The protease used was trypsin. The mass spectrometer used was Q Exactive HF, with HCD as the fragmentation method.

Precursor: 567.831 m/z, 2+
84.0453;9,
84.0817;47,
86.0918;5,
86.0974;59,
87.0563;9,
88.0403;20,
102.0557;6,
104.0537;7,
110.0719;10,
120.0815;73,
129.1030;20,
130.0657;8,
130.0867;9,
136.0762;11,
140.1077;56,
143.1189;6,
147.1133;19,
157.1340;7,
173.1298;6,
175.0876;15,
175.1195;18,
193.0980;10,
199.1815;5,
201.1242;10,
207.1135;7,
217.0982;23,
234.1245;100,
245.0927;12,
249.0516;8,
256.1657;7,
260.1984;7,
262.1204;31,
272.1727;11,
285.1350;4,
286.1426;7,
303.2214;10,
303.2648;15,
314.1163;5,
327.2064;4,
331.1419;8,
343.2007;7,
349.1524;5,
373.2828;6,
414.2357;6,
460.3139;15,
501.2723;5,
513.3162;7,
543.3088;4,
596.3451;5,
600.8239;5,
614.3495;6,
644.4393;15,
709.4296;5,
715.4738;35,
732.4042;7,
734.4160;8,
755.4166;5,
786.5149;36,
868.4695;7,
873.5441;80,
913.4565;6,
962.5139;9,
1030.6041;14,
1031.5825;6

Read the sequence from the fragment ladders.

The precursor at m/z 567.831, charge 2+, has a neutral mass of 1133.647 Da.

y series, read from the C-terminus, starting from water plus a proton (19.018):
y1 147.1133: +128.0955 = K
y2 260.1984: +113.0851 = L/I
y3 373.2828: +113.0844 = L/I
y4 460.3139: +87.0311 = S
y? 644.4393: +184.1254 = a gap that may be A + L/I (this step gives no order)
y? 715.4738: +71.0345 = A
y? 786.5149: +71.0411 = A
y? 873.5441: +87.0292 = S
Intact peptide (MH+) less the final y ion: 261.11 = a gap that may be F + N (this step gives no order)

b series, read from the N-terminus, starting from a proton (1.007):
b2 262.1204: +261.1131 = a gap that may be F + N (this step gives no order)
b3 349.1524: +87.0320 = S

Together the steps give [261.1131]SAA[184.1254]SLLK, with each open stretch written as its mass. Any L could be I.

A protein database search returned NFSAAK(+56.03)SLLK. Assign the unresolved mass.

NF accounts for the 261.1131 gap (calc. 261.111).
K(+56.03) accounts for the 184.1254 gap (calc. 184.121).
Calculated mass 1133.644 Da; observed 1133.647 Da.

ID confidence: probable, 90%
Fragment matches:
147.1133	y1
260.1984	y2
373.2828	y3
460.3139	y4
644.4393	y5
715.4738	y6
786.5149	y7
873.5441	y8
262.1204	b2
349.1524	b3
129.1030	y1-H2O
130.0867	y1-NH3
245.0927	b2-NH3
331.1419	b3-H2O
87.0563	a1
234.1245	a2
173.1298	SL-CO internal
201.1242	SL internal
256.1657	AK(+56.03) internal
327.2064	AAK(+56.03) internal
343.2007	AK(+56.03)S internal
414.2357	SAAK(+56.03) internal
84.0817	imm. K-NH3
86.0974	imm. L/I
120.0815	imm. F